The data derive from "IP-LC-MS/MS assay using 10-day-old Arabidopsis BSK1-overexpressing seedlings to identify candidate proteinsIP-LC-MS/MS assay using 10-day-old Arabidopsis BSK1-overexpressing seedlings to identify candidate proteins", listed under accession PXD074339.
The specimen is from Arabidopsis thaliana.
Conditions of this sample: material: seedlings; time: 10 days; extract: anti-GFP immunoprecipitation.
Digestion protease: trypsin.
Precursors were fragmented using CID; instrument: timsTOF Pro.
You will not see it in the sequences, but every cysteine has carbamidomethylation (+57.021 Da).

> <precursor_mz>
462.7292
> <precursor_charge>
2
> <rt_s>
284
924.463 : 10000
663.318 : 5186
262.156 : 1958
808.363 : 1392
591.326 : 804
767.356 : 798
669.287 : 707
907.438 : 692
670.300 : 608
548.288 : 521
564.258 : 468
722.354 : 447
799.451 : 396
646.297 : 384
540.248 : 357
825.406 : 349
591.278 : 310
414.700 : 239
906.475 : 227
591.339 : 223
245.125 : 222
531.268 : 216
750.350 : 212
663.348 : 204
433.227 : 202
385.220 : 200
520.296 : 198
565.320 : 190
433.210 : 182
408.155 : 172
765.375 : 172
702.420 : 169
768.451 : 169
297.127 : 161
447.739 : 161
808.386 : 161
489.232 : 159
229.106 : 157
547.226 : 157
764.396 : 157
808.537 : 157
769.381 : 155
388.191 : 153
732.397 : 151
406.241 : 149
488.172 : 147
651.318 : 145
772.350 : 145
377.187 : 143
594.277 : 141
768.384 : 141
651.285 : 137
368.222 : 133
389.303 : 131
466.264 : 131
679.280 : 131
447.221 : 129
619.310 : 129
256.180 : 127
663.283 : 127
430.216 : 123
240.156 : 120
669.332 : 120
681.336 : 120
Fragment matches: 262.156 (y2) | 377.187 (y3) | 540.248 (y4) | 669.287 (y5) | 825.406 (y6) | 256.180 (b2) | 385.220 (b3) | 548.288 (b4) | 663.318 (b5) | 750.350 (b6) | 245.125 (y2-17) | 651.285 (y5-18) | 808.363 (y6-17) | 531.268 (b4-17) | 646.297 (b5-17) | 520.296 (a4) | 722.354 (a6) | 924.463 (p)
Ranking:
* VREYDSR - high, 95%
Monoisotopic mass: 923.4461 Da | Explained intensity: 69% | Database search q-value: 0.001 | Residues whose order the peaks leave open: none